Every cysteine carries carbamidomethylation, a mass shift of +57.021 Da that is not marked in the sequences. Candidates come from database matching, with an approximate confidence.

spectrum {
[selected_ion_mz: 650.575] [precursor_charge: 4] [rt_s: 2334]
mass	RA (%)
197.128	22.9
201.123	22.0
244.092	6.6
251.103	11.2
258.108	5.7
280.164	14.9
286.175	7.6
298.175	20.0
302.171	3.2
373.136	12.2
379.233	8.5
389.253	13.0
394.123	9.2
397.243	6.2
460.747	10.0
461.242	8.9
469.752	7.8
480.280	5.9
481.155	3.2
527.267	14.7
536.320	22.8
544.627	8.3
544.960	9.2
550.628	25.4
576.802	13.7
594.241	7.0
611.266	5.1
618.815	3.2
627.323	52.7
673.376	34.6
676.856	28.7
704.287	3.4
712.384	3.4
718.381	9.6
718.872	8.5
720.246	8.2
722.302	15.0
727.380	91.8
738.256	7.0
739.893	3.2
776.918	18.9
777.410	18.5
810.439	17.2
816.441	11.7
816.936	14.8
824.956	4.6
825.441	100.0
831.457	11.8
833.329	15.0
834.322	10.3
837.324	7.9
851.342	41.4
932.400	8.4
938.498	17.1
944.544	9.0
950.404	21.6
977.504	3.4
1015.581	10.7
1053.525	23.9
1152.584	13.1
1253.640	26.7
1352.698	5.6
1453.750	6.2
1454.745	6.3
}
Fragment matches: 197.128 -> int. VP; 201.123 -> b2; 244.092 -> int. DQ; 258.108 -> int. QE; 280.164 -> int. PVT-H2O; 298.175 -> int. PVT; 302.171 -> int. TVT; 373.136 -> int. DQE; 389.253 -> y3; 394.123 -> int. N[+0.9840]YD; 397.243 -> int. VPVT; 460.747 -> y7-H2O²⁺; 461.242 -> y7-NH3²⁺; 469.752 -> y7²⁺; 481.155 -> int. SN[+0.9840]YD; 527.267 -> y8²⁺; 536.320 -> y4; 550.628 -> y14³⁺; 576.802 -> y9²⁺; 594.241 -> b5; 618.815 -> y10-NH3²⁺; 627.323 -> y10²⁺; 673.376 -> y5; 676.856 -> y11²⁺; 704.287 -> b6-H2O; 718.381 -> y12-H2O²⁺; 718.872 -> y12-NH3²⁺; 722.302 -> b6; 727.380 -> y12²⁺; 776.918 -> y13²⁺; 810.439 -> y6; 816.441 -> y14-H2O²⁺; 816.936 -> y14-NH3²⁺; 825.441 -> y14²⁺; 833.329 -> b7-H2O; 834.322 -> b7-NH3; 851.342 -> b7; 932.400 -> b8-H2O; 938.498 -> y7; 950.404 -> b8; 1053.525 -> y8; 1152.584 -> y9; 1253.640 -> y10; 1352.698 -> y11; 1453.750 -> y12; 1454.745 -> y12 M+1
Candidate sequences:
  LSN[+0.9840]YDQEVPVTVTVDQHHFTIR (95%)
PTMs: deamidation on N3 | Calculated monoisotopic mass: 2598.2714 Da | Bond coverage: 16 of 21 | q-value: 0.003 | Taxon: Nezara viridula | Observed mass: 2598.271 Da

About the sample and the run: The analysed material came from Nezara viridula. Conditions of this sample: material: salivary glands; sex and stage: mature female; extract: soluble protein extract, trypsin digest. Proteins were cut into peptides with trypsin. What were the spectra measured on? Q Exactive Plus.